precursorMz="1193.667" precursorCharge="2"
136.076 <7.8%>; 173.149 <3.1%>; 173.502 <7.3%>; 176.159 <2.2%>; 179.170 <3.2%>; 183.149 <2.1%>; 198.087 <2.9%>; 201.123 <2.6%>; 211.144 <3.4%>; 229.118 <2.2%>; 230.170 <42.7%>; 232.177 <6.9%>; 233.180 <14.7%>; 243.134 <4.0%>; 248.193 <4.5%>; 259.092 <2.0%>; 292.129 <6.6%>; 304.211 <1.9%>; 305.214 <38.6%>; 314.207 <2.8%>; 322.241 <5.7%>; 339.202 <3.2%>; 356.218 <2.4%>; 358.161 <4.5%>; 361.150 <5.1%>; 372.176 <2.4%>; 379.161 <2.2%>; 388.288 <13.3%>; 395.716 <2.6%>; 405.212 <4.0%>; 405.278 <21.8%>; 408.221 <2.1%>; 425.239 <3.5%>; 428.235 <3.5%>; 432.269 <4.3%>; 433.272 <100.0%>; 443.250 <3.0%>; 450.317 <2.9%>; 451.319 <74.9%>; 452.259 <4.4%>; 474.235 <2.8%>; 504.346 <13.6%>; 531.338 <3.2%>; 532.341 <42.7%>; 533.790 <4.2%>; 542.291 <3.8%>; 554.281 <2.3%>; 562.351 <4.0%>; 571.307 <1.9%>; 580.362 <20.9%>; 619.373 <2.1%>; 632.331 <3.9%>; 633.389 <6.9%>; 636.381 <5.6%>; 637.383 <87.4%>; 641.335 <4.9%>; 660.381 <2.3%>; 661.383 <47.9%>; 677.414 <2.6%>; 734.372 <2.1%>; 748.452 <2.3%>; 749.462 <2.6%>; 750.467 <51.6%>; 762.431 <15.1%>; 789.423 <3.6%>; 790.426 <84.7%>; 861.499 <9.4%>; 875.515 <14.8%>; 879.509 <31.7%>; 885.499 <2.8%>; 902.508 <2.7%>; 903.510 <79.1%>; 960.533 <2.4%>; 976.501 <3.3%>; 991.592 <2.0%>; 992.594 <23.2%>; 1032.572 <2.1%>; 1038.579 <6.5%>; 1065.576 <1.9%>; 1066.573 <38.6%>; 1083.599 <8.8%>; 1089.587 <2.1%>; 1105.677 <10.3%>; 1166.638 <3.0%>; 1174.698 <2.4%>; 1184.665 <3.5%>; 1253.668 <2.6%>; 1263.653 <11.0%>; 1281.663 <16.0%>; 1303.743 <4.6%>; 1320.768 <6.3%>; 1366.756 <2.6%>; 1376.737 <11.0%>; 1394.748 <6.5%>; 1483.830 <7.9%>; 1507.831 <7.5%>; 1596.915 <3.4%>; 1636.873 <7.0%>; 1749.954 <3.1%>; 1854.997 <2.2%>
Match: [TMTpro]-QVEELYQSLLELGEK[TMTpro] (prob. 99%)
Mods: a TMTpro tag on the N-terminus and a TMTpro tag on K15; Chemical formula: C95[13C]14H178N20[15N]4O34; Share of listed intensity explained: 82%; Cleavages seen: 13 of 14; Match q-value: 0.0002; Measured neutral mass: 2385.319 Da; Stretches of unproven order: Q7-S8
Identified fragments: 451.32 [y1]; 580.36 [y2]; 637.38 [y3]; 750.47 [y4]; 879.51 [y5]; 992.59 [y6]; 1105.68 [y7]; 1320.77 [y9]; 1483.83 [y10]; 1596.92 [y11]; 1855.00 [y13]; 433.27 [b1]; 532.34 [b2]; 661.38 [b3]; 790.43 [b4]; 903.51 [b5]; 1066.57 [b6]; 1281.66 [b8]; 1394.75 [b9]; 1507.83 [b10]; 1636.87 [b11]; 1749.95 [b12]; 562.35 [y2-H2O]; 619.37 [y3-H2O]; 861.50 [y5-H2O]; 1174.70 [y8-H2O]; 1303.74 [y9-NH3]; 885.50 [b5-H2O]; 1263.65 [b8-H2O]; 1376.74 [b9-H2O]; 405.28 [a1]; 504.35 [a2]; 633.39 [a3]; 762.43 [a4]; 875.52 [a5]; 1038.58 [a6]; 1253.67 [a8]; 1366.76 [a9]; 1184.67 [precursor-H2O++]; 201.12 [internal SL]; 229.12 [internal VE]; 243.13 [internal EL]; 259.09 [internal EE]; 292.13 [internal YQ]; 314.21 [internal SLL]; 356.22 [internal LLE]; 358.16 [internal VEE]; 361.15 [internal YQS-H2O]; 372.18 [internal EEL]; 379.16 [internal YQS]; 405.21 [internal LYQ]; 443.25 [internal SLLE]; 136.08 [imm. Y]; 305.21 [intact tag]

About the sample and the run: Organism: Rattus norvegicus. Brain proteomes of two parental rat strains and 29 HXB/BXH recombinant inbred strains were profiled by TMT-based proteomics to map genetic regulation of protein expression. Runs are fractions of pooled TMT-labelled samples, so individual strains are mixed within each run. Sample conditions: material: whole brain. Proteins were digested with trypsin. These are HCD spectra acquired on Orbitrap Fusion.